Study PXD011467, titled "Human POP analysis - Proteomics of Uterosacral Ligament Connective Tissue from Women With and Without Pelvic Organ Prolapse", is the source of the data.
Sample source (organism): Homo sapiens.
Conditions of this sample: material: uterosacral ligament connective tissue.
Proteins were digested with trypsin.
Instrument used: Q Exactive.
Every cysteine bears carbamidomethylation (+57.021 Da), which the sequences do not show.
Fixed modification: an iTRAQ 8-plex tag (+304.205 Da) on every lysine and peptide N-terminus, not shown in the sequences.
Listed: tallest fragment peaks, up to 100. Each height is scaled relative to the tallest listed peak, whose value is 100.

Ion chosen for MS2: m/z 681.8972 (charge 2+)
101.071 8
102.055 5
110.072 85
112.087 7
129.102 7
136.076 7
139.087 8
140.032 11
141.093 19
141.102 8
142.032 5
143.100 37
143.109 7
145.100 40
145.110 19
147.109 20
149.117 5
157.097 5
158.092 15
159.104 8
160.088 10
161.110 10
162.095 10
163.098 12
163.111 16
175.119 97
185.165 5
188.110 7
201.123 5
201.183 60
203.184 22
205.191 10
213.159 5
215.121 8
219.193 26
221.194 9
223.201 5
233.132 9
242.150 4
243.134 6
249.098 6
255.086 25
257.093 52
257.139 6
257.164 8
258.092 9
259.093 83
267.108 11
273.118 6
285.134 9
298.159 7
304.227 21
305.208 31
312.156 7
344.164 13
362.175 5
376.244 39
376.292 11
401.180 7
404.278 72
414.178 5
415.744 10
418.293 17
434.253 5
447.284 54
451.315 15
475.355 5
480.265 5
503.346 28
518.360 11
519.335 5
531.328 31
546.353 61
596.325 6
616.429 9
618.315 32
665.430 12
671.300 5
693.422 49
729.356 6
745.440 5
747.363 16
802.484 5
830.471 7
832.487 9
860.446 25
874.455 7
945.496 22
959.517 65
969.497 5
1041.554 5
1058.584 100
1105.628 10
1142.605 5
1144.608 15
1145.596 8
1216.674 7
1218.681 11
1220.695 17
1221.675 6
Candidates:
#1 VVIESLQDR, probability 99%
Error: -1.7 ppm
Share of listed intensity explained: 23%
Organism: Homo sapiens
Neutral mass: 1361.780 Da
Assignments:
| m/z | ion |
|---|---|
| 175.119 | y1 |
| 618.315 | y5 |
| 747.363 | y6 |
| 860.446 | y7 |
| 959.517 | y8 |
| 480.265 | y8++ |
| 404.278 | b1 |
| 503.346 | b2 |
| 616.429 | b3 |
| 158.092 | y1-NH3 |
| 273.118 | y2-NH3 |
| 401.180 | y3-NH3 |
| 257.139 | y4-H2O++ |
| 729.356 | y6-H2O |
| 376.292 | a1 |
| 475.355 | a2 |
| 101.071 | immonium Q |
| 102.055 | immonium E |
| 112.087 | immonium R-NH3 |